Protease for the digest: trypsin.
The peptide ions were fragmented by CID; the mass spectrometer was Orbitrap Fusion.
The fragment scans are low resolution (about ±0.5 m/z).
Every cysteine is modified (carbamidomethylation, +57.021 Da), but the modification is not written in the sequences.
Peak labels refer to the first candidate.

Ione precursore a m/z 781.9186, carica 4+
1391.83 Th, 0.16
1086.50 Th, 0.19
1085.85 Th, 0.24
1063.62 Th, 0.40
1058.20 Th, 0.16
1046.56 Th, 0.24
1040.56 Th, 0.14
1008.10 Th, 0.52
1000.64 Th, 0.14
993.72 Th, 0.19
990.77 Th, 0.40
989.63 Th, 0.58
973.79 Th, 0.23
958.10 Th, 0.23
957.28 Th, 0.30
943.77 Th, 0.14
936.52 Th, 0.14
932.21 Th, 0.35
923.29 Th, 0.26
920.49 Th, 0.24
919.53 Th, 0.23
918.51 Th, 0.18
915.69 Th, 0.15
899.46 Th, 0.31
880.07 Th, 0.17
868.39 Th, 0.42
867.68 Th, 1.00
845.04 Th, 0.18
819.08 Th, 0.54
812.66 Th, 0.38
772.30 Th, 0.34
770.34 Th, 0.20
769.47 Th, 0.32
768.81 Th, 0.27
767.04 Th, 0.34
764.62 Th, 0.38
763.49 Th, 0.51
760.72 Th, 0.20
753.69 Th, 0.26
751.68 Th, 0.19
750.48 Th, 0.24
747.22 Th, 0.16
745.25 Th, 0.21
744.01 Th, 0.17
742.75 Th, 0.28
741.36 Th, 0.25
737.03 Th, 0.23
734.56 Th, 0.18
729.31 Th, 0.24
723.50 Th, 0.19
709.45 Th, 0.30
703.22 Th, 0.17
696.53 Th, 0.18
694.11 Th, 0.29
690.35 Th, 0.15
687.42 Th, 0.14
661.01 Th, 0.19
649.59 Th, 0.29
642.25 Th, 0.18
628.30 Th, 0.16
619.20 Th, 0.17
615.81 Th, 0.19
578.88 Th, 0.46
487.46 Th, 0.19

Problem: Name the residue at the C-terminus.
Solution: Lysine (K)

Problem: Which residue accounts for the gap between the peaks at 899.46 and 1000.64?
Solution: Spacing 101.18 -> threonine (T), residue mass 101.05.

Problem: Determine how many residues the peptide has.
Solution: Residues: 28.

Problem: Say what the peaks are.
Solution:
  619.20 y5
  918.51 y8
  1046.56 y9
  819.08 y14²⁺
  867.68 y15²⁺
  578.88 y15³⁺
  932.21 y16²⁺
  989.63 y17²⁺
  642.25 b6
  741.36 b7
  812.66 b8
  899.46 b9
  1000.64 b10
  1391.83 b13
  696.53 b13²⁺
  745.25 b14²⁺
  769.47 b21³⁺
  993.72 b27³⁺

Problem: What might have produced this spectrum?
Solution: TVRGEVVASTFDEPPTRHVQVAEMVIEK [0.99]

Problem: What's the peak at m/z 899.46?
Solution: That peak, m/z 899.46, is b9: the first 9 residues (TVRGEVVAS), charge 1+.